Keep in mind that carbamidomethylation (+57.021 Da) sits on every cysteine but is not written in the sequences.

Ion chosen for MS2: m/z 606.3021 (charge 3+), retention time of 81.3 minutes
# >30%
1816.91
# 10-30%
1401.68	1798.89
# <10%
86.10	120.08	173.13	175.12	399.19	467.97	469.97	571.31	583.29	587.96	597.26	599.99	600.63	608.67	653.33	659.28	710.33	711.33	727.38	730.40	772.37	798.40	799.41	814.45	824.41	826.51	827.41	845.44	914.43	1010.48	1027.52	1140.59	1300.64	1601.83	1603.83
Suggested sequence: QSSITCLLDGYRFEK
Confidence: 0.99
Theoretical neutral mass: 1815.8825 Da; Precursor mass error: +1.1 ppm; Share of listed intensity explained: 29%; Bond coverage: 7 of 14; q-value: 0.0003
Peak assignments:
86.10 → imm. L/I
120.08 → imm. F
399.19 → b4-NH3
600.63 → p-NH3 3+
659.28 → b6-H2O
772.37 → b7-H2O
799.41 → y6
914.43 → y7
1010.48 → y8-NH3
1027.52 → y8
1140.59 → y9
1300.64 → y10
1401.68 → y11
1601.83 → y13

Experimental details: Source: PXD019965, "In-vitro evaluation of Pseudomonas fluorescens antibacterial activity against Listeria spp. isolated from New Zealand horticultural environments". The sample comes from Pseudomonas fluorescens. Conditions of this sample: material: cells; medium: BHI broth; time: 24 h growth; extract: whole-cell lysate, tryptic digest. The protease used was trypsin. Instrument used: TripleTOF 6600.